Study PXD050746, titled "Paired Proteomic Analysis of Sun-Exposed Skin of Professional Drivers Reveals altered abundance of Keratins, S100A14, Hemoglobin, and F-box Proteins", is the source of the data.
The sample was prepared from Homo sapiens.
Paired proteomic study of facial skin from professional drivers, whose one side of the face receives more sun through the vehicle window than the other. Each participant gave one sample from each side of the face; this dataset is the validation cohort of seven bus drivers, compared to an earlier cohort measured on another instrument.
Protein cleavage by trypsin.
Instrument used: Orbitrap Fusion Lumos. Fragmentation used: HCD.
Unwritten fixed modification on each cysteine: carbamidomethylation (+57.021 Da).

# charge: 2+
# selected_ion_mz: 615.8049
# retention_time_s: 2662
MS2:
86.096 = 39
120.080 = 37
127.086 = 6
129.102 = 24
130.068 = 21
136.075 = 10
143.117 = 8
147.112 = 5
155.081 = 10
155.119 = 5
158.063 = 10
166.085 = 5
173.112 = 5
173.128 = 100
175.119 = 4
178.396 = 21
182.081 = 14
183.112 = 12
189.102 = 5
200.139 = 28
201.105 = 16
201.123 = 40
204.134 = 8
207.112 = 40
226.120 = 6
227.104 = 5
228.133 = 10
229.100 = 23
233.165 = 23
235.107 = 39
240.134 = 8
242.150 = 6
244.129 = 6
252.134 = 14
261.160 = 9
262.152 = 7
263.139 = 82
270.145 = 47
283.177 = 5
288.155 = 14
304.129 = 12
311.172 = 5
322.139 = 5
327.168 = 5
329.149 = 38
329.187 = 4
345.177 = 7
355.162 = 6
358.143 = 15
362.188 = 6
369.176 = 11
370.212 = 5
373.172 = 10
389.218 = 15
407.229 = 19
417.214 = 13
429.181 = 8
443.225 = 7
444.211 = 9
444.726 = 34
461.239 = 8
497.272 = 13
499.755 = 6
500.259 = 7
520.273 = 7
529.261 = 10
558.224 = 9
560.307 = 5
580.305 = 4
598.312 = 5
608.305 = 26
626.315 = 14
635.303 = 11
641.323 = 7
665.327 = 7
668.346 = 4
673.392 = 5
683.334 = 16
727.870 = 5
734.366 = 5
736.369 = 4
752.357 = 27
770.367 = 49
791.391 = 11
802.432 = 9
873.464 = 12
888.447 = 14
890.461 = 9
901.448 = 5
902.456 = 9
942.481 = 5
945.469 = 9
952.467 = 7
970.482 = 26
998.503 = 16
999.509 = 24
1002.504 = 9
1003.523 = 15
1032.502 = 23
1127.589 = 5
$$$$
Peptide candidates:
* (+26.02)-MAEAELVQEGK	0.85
Modified residues: an acetaldehyde adduct on the N-terminus | Calculated monoisotopic mass: 1229.5962 Da | Mass error: -0.8 ppm | Intensity explained: 22% | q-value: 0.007 | Precursor neutral mass: 1229.595 Da | Stretches of unproven order: Q8-E9
Annotated peaks: 147.112 (y1+) | 204.134 (y2+) | 461.239 (y4+) | 560.307 (y5+) | 673.392 (y6+) | 802.432 (y7+) | 873.464 (y8+) | 1002.504 (y9+) | 158.063 (b1+) | 229.100 (b2+) | 358.143 (b3+) | 429.181 (b4+) | 558.224 (b5+) | 770.367 (b7+) | 129.102 (y1-H2O+) | 443.225 (y4-H2O+) | 444.211 (y4-NH3+) | 752.357 (b7-H2O+) | 130.068 (a1+) | 201.105 (a2+) | 86.096 (immonium L/I)